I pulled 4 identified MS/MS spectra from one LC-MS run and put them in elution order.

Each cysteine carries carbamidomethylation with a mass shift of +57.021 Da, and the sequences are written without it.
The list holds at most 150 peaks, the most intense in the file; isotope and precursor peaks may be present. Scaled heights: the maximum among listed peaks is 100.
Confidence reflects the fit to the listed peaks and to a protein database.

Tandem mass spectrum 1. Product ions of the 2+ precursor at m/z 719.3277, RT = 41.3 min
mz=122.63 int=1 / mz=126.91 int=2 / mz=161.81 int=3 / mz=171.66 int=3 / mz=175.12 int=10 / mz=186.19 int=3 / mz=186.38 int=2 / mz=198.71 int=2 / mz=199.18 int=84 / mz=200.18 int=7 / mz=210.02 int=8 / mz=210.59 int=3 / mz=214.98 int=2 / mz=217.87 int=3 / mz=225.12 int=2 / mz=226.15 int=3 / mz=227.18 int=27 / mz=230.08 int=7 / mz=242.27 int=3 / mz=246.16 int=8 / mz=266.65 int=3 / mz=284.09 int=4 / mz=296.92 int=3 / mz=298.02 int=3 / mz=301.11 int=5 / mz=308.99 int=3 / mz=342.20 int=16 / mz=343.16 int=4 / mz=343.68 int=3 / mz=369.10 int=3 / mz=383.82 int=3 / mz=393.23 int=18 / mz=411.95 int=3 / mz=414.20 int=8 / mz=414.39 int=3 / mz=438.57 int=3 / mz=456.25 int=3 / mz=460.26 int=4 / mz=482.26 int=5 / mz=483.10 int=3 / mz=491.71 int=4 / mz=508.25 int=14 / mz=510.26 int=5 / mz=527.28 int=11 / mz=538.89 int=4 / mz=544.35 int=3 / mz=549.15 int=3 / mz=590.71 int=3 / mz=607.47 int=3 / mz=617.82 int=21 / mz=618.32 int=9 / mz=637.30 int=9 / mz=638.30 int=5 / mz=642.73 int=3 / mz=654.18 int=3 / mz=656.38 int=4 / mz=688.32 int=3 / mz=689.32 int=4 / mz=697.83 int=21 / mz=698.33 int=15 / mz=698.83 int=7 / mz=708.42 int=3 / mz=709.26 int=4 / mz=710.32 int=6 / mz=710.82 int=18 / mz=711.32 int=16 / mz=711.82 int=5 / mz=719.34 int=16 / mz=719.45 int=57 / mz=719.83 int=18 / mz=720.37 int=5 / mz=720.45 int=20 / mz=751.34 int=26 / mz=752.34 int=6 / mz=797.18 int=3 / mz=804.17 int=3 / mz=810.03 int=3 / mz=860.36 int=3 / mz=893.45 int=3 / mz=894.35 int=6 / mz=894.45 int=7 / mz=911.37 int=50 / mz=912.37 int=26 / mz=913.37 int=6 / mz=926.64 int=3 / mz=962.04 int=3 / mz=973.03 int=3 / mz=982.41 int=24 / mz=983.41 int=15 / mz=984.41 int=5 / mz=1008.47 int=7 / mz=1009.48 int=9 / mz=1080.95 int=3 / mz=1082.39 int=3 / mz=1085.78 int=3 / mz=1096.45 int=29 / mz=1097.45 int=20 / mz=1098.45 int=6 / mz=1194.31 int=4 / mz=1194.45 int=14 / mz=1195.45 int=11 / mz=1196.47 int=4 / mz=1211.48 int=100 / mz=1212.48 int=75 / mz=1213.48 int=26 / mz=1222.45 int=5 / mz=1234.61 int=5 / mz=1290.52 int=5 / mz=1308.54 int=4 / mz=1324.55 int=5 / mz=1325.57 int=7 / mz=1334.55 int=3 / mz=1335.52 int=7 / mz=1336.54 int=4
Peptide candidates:
#1 IIDNACNEDFAR | 99%
Bond coverage: 11 of 11 | Source protein: Probable nicotinate-nucleotide pyrophosphorylase [carboxylating] (nadC, A0A916KN84) | Protein's organism: Dehalococcoides mccartyi
Identified fragments: y1 = 175.12, a2 = 199.18, a2 isotope = 200.18, b2 = 227.18, int(DN) = 230.08, y2 = 246.16, int(DNA) = 301.11, b3 = 342.20, int(IDN) = 343.16, y3 = 393.23, int(IDNA) = 414.20, b4 = 456.25, y8(2+) = 491.71, y4 = 508.25, b5-NH3 = 510.26, b5 = 527.28, y5 = 637.30, y5 isotope = 638.30, precursor-H2O(2+) = 710.32, precursor-NH3(2+) = 710.82, precursor-NH3(2+) isotope = 711.32, precursor-NH3(2+) 2nd isotope = 711.82, y6 = 751.34, y6 isotope = 752.34, y7-NH3 = 894.35, y7 = 911.37, y7 isotope = 912.37, y7 2nd isotope = 913.37, y8 = 982.41, y8 isotope = 983.41, y9 = 1096.45, y9 isotope = 1097.45, y9 2nd isotope = 1098.45, y10-NH3 = 1194.45, y10-NH3 isotope = 1195.45, y10 = 1211.48, y10 isotope = 1212.48, y10 2nd isotope = 1213.48, y11 = 1324.55, y11 isotope = 1325.57

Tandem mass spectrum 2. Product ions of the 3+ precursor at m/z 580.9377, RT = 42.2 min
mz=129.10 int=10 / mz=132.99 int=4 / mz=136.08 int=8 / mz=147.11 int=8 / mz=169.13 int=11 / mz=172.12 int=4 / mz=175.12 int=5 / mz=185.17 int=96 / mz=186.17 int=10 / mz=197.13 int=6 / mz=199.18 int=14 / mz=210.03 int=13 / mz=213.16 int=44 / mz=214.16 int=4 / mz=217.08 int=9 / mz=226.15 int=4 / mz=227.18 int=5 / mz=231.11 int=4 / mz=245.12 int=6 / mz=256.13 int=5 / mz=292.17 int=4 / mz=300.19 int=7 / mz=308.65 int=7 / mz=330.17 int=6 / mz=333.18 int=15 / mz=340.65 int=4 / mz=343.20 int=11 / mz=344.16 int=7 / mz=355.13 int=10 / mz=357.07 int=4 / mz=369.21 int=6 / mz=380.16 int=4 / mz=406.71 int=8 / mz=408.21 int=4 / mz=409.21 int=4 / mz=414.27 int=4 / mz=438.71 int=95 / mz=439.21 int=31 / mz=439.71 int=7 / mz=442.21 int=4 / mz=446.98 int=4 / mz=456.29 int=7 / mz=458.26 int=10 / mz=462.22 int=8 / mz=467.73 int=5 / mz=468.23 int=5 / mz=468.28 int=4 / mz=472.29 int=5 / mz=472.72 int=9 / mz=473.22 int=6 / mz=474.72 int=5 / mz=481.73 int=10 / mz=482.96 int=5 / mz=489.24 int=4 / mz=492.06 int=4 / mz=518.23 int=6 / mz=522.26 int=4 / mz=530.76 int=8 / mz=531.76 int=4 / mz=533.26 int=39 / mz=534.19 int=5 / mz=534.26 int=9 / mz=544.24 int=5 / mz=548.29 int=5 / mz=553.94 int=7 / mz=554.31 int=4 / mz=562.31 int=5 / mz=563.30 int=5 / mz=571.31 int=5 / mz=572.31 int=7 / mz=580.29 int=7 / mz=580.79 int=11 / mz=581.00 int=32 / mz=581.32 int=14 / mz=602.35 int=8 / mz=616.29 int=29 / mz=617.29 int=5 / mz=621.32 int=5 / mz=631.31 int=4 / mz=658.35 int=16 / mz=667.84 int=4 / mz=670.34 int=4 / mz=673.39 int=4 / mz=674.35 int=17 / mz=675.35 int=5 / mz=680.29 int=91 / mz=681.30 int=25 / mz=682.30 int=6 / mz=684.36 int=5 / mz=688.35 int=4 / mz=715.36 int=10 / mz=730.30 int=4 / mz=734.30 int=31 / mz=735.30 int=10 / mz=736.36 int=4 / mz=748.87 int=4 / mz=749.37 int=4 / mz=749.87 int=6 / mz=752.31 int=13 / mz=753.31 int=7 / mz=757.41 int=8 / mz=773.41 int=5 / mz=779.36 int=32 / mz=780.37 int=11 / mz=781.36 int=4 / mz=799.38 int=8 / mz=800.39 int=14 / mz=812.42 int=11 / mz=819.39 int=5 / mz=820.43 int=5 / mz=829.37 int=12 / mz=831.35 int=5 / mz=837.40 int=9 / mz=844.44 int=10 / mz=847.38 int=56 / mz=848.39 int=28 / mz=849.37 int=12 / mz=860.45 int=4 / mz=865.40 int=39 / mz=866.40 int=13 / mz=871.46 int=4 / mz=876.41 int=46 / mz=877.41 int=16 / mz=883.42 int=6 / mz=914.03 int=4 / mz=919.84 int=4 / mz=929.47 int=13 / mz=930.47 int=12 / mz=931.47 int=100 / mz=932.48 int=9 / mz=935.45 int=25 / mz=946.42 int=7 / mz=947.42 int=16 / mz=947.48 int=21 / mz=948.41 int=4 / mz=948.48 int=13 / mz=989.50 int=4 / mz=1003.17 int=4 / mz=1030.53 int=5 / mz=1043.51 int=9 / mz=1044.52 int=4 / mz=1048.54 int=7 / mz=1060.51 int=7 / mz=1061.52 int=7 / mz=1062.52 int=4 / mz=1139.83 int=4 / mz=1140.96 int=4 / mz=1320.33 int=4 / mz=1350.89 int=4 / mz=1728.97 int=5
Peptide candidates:
#1 EDYKTDLPVM[Oxidation]AEGEK | 99%
Bond coverage: 9 of 14 | Source protein: Acetyltransferase, GNAT family (cbdbA951, A0A916KMK8) | Protein's organism: Dehalococcoides mccartyi
Identified fragments: y1-H2O = 129.10, Imm-Y = 136.08, y1 = 147.11, int(PV-CO) = 169.13, int(PV) = 197.13, a2 = 217.08, int(YK) = 292.17, y6-CH4SO(2+) = 308.65, int(TDL) = 330.17, y3 = 333.18, y6(2+) = 340.65, int(PVM[Oxidation]) = 344.16, y8-CH4SO(2+) = 406.71, y8(2+) = 438.71, y8(2+) isotope = 439.21, y8(2+) 2nd isotope = 439.71, int(KTDL) = 458.26, y4 = 462.22, b8-H2O(2+) = 472.72, b8-H2O(2+) isotope = 473.22, b8(2+) = 481.73, b4-H2O = 518.23, y5 = 533.26, y5 isotope = 534.26, int(PVM[Oxidation]AE) = 544.24, y6-CH4SO = 616.29, y6-CH4SO isotope = 617.29, y6 = 680.29, y6 isotope = 681.30, y6 2nd isotope = 682.30, y7-CH4SO = 715.36, b6-H2O = 734.30, b6-H2O isotope = 735.30, y13(2+) = 748.87, y13(2+) isotope = 749.37, y13(2+) 2nd isotope = 749.87, b6 = 752.31, b6 isotope = 753.31, y7 = 779.36, y7 isotope = 780.37, y8-CH4SO = 812.42, a7 = 837.40, b7-H2O = 847.38, b7-H2O isotope = 848.39, b7 = 865.40, b7 isotope = 866.40, y8 = 876.41, y8 isotope = 877.41, y9 = 989.50, b9-H2O = 1043.51, b9-H2O isotope = 1044.52, b9 = 1061.52, b9 isotope = 1062.52
Probable second peptide in the scan: VLM[Oxidation]DYISSSK, 2+, precursor 579.79. Ions: b2 = 213.16, y4 = 408.21, y6 = 684.36, y7 = 799.38, y8 = 946.42

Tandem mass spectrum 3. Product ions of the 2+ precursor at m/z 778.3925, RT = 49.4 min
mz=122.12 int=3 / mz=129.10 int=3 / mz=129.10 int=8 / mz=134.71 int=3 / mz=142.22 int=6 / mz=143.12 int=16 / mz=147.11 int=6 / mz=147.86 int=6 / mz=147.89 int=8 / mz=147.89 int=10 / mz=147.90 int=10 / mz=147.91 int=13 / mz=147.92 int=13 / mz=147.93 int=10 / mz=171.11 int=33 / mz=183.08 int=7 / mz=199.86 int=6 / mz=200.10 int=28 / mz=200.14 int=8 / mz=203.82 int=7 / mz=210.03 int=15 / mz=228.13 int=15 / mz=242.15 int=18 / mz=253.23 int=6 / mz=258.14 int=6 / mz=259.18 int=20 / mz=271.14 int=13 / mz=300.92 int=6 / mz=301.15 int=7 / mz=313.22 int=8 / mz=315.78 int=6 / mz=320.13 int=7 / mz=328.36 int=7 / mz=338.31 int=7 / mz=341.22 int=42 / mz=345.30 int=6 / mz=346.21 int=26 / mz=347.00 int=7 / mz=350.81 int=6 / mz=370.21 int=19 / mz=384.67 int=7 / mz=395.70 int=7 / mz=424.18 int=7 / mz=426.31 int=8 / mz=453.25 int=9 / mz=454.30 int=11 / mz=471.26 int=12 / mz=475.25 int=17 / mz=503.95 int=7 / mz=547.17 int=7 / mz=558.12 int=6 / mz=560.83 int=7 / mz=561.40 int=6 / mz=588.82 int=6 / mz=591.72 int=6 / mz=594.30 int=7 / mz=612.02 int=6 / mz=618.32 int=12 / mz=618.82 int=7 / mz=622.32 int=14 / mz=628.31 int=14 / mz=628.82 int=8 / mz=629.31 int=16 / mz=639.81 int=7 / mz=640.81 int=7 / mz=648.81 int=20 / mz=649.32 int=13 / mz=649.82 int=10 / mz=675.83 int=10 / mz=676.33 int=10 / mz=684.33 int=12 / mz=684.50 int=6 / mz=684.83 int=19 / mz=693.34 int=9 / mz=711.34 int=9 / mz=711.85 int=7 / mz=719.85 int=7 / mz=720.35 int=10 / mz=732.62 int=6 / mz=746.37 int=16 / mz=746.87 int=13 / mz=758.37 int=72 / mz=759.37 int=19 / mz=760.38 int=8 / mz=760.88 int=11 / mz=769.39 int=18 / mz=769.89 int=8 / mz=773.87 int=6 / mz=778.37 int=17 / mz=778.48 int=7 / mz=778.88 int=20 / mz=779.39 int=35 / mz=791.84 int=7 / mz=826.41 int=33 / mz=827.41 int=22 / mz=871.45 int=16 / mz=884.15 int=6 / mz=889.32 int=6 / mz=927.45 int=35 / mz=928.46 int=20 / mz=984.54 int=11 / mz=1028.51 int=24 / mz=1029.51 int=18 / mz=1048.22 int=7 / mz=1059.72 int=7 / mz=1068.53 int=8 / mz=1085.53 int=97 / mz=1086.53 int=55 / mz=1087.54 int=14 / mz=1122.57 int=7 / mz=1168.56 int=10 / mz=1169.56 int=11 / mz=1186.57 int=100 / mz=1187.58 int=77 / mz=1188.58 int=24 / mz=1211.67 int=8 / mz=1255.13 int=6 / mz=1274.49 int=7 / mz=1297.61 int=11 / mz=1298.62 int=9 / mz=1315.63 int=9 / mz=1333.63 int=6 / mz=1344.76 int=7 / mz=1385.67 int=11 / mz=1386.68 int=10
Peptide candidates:
#1 VAAQTGTTGFFEAQK | 99%
Bond coverage: 12 of 14 | Source protein: Amino acid ABC transporter, periplasmic aminoacid-binding protein (cbdbA371, A0A916KLX4) | Protein's organism: Dehalococcoides mccartyi
Identified fragments: y1-H2O = 129.10, a2 = 143.12, y1 = 147.11, b2 = 171.11, int(AQ) = 200.10, b3 = 242.15, y2-NH3 = 258.14, int(AAQ) = 271.14, int(AQT) = 301.15, y3 = 346.21, b4 = 370.21, int(FFE) = 424.18, b5-H2O = 453.25, b5 = 471.26, y4 = 475.25, y5 = 622.32, y12-H2O(2+) = 648.81, y12-H2O(2+) isotope = 649.32, y12-H2O(2+) 2nd isotope = 649.82, y13-H2O(2+) = 684.33, y13-NH3(2+) = 684.83, y13(2+) = 693.34, y14-H2O(2+) = 719.85, y14-H2O(2+) isotope = 720.35, y6 = 769.39, y7 = 826.41, y7 isotope = 827.41, y8 = 927.45, y8 isotope = 928.46, y9 = 1028.51, y9 isotope = 1029.51, y10 = 1085.53, y10 isotope = 1086.53, y10 2nd isotope = 1087.54, y11-H2O = 1168.56, y11-H2O isotope = 1169.56, y11 = 1186.57, y11 isotope = 1187.58, y11 2nd isotope = 1188.58, y12-NH3 = 1297.61, y12-NH3 isotope = 1298.62, y13 = 1385.67, y13 isotope = 1386.68

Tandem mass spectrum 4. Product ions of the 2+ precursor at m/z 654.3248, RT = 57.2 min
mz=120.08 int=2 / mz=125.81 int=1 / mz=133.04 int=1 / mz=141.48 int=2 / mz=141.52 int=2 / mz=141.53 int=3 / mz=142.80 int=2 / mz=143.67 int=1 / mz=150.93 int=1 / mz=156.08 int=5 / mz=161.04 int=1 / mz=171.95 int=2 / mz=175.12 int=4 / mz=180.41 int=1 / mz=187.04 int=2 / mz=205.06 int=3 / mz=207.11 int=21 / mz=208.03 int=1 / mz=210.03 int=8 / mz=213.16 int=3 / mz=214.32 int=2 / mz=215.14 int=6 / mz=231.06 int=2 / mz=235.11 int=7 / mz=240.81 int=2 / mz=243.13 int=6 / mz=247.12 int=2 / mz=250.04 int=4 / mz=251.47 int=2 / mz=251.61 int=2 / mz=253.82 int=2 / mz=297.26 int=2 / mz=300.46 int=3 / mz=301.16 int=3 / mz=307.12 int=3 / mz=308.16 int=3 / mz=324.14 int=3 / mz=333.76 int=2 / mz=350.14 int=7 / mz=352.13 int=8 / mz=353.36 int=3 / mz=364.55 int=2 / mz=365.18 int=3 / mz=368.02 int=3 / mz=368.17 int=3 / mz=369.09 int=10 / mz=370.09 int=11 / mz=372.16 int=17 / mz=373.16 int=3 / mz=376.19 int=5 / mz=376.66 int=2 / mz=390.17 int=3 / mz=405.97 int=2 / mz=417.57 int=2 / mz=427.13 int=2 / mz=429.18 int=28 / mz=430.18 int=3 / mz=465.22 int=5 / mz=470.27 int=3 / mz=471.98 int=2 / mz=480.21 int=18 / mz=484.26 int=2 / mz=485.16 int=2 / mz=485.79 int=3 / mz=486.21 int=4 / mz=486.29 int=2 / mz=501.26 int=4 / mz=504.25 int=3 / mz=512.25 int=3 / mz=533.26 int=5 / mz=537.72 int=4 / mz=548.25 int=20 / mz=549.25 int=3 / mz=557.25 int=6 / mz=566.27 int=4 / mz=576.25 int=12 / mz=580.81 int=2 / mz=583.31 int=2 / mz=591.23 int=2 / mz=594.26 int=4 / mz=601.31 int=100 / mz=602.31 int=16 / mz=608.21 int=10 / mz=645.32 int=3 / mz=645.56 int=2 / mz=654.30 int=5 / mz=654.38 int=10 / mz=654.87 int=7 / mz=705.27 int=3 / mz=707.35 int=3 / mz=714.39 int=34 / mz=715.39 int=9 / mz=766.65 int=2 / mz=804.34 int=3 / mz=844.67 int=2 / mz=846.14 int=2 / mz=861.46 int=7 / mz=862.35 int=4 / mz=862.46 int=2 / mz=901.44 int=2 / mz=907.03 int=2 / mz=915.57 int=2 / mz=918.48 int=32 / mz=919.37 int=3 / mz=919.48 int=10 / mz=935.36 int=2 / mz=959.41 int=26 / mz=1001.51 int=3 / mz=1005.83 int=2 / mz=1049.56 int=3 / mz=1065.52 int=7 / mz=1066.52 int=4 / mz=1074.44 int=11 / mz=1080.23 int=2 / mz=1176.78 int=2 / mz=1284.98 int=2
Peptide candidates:
#1 ELM[Oxidation]GFLPQSNR | 99%
Bond coverage: 8 of 10 | Source protein: Acyl CoA biotin-dependant carboxyltransferase (cbdbA404, A0A916KLX7) | Protein's organism: Dehalococcoides mccartyi
Identified fragments: Imm-F = 120.08, y1 = 175.12, int(M[Oxidation]G) = 205.06, a2 = 215.14, b2 = 243.13, y5(2+) = 301.16, int(M[Oxidation]GF) = 352.13, b3-H2O = 372.16, b3-H2O isotope = 373.16, y3 = 376.19, b3 = 390.17, b4-H2O = 429.18, b4-H2O isotope = 430.18, int(LM[Oxidation]GF) = 465.22, y9-CH4SO(2+) = 501.26, y4 = 504.25, y9(2+) = 533.26, a5 = 566.27, b5-H2O = 576.25, b5 = 594.26, y5 = 601.31, y5 isotope = 602.31, precursor-H2O(2+) = 645.32, b6 = 707.35, y6 = 714.39, y6 isotope = 715.39, y7 = 861.46, y7 isotope = 862.46, y8 = 918.48, y8 isotope = 919.48, y9-CH4SO = 1001.51, y9 = 1065.52, y9 isotope = 1066.52

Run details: organism=Dehalococcoides mccartyi CBDB1. Urea lysis with freeze/thaw and sonication, DTT/IAA, trypsin digestion, C18 desalting; acetyl-lysine peptides enriched with PTMScan antibody beads; nanoLC C18 100 min gradient, Orbitrap Fusion or Q Exactive HF, HCD data-dependent acquisition. Experimental condition: strain: CBDB1; material: cells; medium: carbonate-buffered synthetic medium with acetate, hydrogen and 1,2,3-trichlorobenzene. Proteins were proteolysed with trypsin.